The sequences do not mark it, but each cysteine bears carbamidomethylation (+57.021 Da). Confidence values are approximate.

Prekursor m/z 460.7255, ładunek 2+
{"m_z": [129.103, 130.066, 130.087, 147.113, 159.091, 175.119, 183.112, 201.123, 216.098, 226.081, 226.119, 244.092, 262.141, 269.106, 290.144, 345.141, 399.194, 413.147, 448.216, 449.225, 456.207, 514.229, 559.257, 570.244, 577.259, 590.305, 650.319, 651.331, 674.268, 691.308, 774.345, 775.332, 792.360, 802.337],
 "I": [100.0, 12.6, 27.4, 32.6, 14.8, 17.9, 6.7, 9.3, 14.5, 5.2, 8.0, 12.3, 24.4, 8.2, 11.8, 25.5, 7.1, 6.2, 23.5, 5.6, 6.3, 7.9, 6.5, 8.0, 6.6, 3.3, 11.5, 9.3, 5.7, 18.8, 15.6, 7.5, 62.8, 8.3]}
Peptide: KTNEWDK
Est. probability: 99%
PTMs: none
Calculated mass: 919.4399 Da
Precursor mass error: -3.8 ppm
Bonds covered: 6 of 6
Measured neutral mass: 919.436 Da
Order not shown by the fragments: none
Peak assignments:
129.103  y1-H2O
130.087  y1-NH3
147.113  y1
159.091  W immonium
216.098  internal-TN
226.081  internal-NE-H2O
244.092  internal-NE
262.141  y2
345.141  internal-TNE
448.216  y3
456.207  b4-NH3
559.257  y4-H2O
577.259  y4
691.308  y5
774.345  b6
775.332  y6-NH3
792.360  y6

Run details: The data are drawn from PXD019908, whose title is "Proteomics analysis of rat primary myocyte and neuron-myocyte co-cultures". Origin (species): Rattus norvegicus. Recorded for this sample: material: neonatal cardiomyocyte and sympathetic neuron co-culture cells; treatment: co-culture with sympathetic stellate neurons. The sample was digested using trypsin. The spectra were recorded on Q Exactive.